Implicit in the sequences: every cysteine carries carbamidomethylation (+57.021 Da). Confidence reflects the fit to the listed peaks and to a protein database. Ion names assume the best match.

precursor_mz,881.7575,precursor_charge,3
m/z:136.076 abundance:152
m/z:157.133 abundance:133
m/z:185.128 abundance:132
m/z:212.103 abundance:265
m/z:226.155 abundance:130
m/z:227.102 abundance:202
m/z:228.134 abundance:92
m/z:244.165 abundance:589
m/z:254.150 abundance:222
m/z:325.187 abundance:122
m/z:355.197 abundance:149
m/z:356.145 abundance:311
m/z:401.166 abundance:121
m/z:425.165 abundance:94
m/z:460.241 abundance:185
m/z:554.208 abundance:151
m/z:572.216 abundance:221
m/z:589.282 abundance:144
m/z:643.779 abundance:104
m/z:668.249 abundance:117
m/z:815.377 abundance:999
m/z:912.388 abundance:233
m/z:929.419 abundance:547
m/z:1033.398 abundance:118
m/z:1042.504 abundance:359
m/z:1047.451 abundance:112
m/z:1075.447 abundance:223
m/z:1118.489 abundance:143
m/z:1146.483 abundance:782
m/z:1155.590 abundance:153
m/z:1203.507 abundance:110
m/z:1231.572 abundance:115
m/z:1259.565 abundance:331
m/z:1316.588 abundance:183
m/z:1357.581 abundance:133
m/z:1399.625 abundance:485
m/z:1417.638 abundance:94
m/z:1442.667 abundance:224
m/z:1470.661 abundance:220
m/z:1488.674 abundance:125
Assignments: y2 +PK 244.165, y4 +SE 460.241, y5 +E 589.282, y7 +PE 815.377, y8 +N 929.419, y9 +L 1042.504, y10 +L 1155.590, b4 401.166, b8 912.388, b9 +Y 1075.447, b10 +A 1146.483, b11 +L 1259.565, b12 +G 1316.588, b13 +T 1417.638, b14 +A 1488.674, y2-H2O 226.155, y3-H2O 355.197, b13-H2O 1399.625, b14-H2O 1470.661, a9 1047.451, a10 1118.489, a11 1231.572, int AL-CO 157.133, int AL 185.128, int PN 212.103, int PE 227.102, int LN 228.134, int LNP 325.187, int PEE 356.145, int PEESE 572.216, immonium Y 136.076
Proposed peptide: LGDDPNHYYALGTALLNPEESEPK (very high, 99%)
Precursor mass error: +0.2 ppm | Explained intensity: 86% | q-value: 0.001 | Precursor neutral mass: 2642.251 Da | Order not fixed by the main ion series: L1-D4, P5-Y8, P18-E19, S21-E22, P23-K24

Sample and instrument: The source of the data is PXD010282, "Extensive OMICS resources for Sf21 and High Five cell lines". Species listed for the study: Spodoptera frugiperda and Trichoplusia ni. The sample: strain: Sf21; material: cells; extract: tryptic peptides, high pH reversed-phase prefractionated; method: MaxQuant Andromeda peak list, HCD FTMS. Protein cleavage by trypsin. Fragments with a clear isotope pattern were recalculated as singly charged ions.